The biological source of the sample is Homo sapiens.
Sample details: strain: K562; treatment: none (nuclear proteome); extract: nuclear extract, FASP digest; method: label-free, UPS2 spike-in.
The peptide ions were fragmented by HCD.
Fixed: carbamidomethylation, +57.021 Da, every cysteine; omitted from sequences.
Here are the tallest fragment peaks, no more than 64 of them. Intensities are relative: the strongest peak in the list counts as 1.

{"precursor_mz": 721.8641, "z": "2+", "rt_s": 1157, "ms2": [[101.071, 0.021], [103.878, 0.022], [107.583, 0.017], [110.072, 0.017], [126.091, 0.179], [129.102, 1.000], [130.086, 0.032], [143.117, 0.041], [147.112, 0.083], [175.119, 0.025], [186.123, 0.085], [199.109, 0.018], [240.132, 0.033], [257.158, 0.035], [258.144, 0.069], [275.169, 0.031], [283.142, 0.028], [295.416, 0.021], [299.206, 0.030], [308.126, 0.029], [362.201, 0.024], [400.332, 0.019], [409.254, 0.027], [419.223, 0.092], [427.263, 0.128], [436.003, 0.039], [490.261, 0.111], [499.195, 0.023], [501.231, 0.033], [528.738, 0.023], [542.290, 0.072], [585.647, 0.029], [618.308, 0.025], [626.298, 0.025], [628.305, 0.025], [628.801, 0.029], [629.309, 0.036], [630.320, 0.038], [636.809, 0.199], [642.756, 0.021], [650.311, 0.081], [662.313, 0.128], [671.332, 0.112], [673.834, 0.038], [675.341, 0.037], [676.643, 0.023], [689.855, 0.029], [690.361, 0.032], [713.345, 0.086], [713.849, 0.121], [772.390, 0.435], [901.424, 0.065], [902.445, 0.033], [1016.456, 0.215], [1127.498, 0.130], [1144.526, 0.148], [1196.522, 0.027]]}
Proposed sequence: GLKQDEPGQAGSQK
Assignment confidence: almost certain
Mods: none
Theoretical neutral mass: 1441.7161 Da
Bond coverage: 11 of 13
Source protein: AT-rich interactive domain-containing protein 2 (ARID2, Q68CP9)
Organism: Homo sapiens
Neutral mass: 1441.714 Da
Peak assignments:
ion	m/z
y1 +K	147.112
y2 +Q	275.169
y3 +S	362.201
y4 +G	419.223
y5 +A	490.261
y7 +GQ	675.341
y8 +P	772.390
y9 +E	901.424
y10 +D	1016.456
y11 +Q	1144.526
y12^2+ +K	636.809
b3 +GLK	299.206
b4 +Q	427.263
b5 +D	542.290
b6 +E	671.332
y1-H2O	129.102
y1-NH3	130.086
y2-H2O	257.158
y2-NH3	258.144
y11-NH3	1127.498
b4-H2O	409.254
a2	143.117
parent-NH3^2+	713.345
int. KQDE	501.231
imm(Q)	101.071
parent-NH3^2+ M+1	713.849